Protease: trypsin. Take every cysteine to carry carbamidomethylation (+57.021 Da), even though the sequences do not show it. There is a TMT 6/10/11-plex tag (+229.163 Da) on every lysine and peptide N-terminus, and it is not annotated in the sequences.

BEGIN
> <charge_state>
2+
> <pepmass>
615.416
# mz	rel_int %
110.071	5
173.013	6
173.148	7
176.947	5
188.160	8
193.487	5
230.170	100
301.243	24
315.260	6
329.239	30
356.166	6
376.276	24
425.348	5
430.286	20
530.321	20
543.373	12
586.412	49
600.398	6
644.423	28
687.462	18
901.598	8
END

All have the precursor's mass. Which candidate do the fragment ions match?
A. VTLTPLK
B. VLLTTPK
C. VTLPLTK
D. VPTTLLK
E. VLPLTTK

Pick A, VTLTPLK.

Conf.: fairly high, 95%
Ion assignments:
230.170: intact tag
301.243: a1
329.239: b1
376.276: y1
430.286: b2
543.373: b3
586.412: y3
644.423: b4
687.462: y4
901.598: y6